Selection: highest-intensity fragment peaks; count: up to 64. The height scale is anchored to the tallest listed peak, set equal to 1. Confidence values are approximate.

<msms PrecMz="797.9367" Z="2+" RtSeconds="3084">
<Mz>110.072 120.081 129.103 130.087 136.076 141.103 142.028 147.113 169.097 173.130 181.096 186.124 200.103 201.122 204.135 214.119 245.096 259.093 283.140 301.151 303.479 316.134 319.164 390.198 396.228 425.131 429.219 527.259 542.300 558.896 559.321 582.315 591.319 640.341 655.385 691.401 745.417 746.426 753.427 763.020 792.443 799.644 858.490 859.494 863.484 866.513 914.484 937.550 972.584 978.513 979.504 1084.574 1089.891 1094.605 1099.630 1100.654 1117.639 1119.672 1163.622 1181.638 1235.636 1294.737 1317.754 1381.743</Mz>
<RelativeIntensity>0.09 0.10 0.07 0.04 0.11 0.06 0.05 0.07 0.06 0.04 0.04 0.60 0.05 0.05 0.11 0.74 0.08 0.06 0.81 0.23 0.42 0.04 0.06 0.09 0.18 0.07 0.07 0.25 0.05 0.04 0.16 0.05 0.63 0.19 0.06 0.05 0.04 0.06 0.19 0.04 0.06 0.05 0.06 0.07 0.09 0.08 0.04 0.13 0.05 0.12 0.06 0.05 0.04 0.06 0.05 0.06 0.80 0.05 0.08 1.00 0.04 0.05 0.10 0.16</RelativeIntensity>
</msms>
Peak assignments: [(147.113, "y1"), (204.135, "y2"), (319.164, "y3"), (390.198, "y4"), (527.259, "y5"), (640.341, "y6"), (753.427, "y7"), (866.513, "y8"), (937.550, "y9"), (1084.574, "y10"), (1181.638, "y11"), (591.319, "y11(2+)"), (1294.737, "y12"), (1381.743, "y13"), (214.119, "b2"), (301.151, "b3"), (129.103, "y1-H2O"), (130.087, "y1-NH3"), (1117.639, "y11-CH4SO"), (1163.622, "y11-H2O"), (559.321, "y11-CH4SO(2+)"), (582.315, "y11-H2O(2+)"), (1317.754, "y13-CH4SO"), (283.140, "b3-H2O"), (396.228, "b4-H2O"), (186.124, "a2"), (173.130, "int SL-CO"), (201.122, "int SL"), (245.096, "int PM[+15.9949]"), (316.134, "int PM[+15.9949]A"), (429.219, "int LPM[+15.9949]A"), (542.300, "int PM[+15.9949]AIL"), (655.385, "int PM[+15.9949]AILL"), (110.072, "imm H")]
Call: NVSLPM[+15.9949]AILLHADGK, 0.99
Chemical formula: C70H119N19O21S
Calculated mass: 1593.8549 Da
Precursor mass error: +2.5 ppm
Cleavages seen: 13 of 14
From protein: Bifunctional methylenetetrahydrofolate dehydrogenase/cyclohydrolase, mitochondrial (Nmdmc, Q04448)
Protein's organism: Drosophila melanogaster

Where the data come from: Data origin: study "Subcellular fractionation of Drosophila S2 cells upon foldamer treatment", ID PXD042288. Taxon: Drosophila melanogaster. The study examines how synthetic foldamers that mimic double-stranded DNA affect the chromatin-bound proteome, with a focus on interference with the origin recognition complex. Drosophila cells were grown with 10 µM foldamer or without foldamer for 48 h, then separated into subcellular fractions for proteomic comparison. Sample conditions: material: cultured cells; medium: Schneider's Drosophila medium; time: 48 h. The enzyme used for digestion was trypsin. Recorded with HCD fragmentation (instrument: Q Exactive HF).